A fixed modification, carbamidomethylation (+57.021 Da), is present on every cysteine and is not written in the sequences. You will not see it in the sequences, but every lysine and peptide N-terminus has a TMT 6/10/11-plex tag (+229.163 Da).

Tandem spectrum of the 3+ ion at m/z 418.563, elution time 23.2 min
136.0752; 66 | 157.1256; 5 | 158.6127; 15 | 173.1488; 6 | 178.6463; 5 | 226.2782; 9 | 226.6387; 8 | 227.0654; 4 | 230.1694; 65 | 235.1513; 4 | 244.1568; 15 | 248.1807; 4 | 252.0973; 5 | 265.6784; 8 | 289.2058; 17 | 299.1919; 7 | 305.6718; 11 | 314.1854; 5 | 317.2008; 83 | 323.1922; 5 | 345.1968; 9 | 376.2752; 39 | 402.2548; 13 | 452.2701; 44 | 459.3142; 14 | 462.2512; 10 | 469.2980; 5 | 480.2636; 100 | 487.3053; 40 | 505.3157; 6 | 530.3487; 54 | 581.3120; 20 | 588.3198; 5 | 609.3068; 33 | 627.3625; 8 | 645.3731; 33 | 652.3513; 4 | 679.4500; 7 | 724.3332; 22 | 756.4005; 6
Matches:
1. SYEDAT[Dehydrated]K	very likely
Molecular formula: C50[13C]8H90N10[15N]2O18 | Matched intensity: 77% | Backbone bonds with an ion: 6 of 6 | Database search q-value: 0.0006 | Protein match: Replication protein A 70 kDa DNA-binding subunit (RPA1, P27694) | Protein's organism: Homo sapiens
Peaks accounted for:
376.2752	y1
459.3142	y2
530.3487	y3
265.6784	y3++
645.3731	y4
323.1922	y4++
317.2008	b1
480.2636	b2
609.3068	b3
724.3332	b4
627.3625	y4-H2O
314.1854	y4-H2O++
756.4005	y5-H2O
462.2512	b2-H2O
289.2058	a1
452.2701	a2
581.3120	a3
136.0752	imm Y
230.1694	cleaved tag

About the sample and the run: Sample source (organism): Homo sapiens. The sample: strain: SaOS-2; material: osteosarcoma cells; tmt mix: MST4 overexpression and empty vector control, three replicates each. Protease: trypsin. Spectra were recorded on Orbitrap Fusion using HCD fragmentation.